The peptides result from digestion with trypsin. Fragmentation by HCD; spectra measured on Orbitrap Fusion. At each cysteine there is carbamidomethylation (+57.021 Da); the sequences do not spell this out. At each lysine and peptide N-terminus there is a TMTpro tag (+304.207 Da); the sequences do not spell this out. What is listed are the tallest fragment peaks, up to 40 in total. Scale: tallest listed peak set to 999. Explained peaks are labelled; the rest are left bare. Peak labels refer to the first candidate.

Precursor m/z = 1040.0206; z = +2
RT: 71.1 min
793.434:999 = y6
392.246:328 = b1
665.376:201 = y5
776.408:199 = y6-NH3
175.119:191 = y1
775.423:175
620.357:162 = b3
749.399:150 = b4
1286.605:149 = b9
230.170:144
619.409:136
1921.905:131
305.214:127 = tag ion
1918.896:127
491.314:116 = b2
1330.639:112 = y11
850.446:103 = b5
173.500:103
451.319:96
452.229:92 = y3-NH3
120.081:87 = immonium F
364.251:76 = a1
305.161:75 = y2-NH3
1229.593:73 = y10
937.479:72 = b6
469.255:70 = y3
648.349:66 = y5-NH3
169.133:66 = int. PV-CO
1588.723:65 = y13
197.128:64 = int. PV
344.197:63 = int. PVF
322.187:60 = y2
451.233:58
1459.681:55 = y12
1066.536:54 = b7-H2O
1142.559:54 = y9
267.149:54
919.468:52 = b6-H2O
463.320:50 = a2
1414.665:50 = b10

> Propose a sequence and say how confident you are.
SVEETSFSDQPVFFR (99%)

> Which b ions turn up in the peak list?
b1, b2, b3, b4, b5, b6, b9 and b10.

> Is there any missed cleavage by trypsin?
There are none.

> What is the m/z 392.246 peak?
The peak at m/z 392.246 belongs to b1, i.e. the first residue (S), charge 1+.

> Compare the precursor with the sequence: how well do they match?
Calculated m/z 1040.0213 implies an error of -0.7 ppm.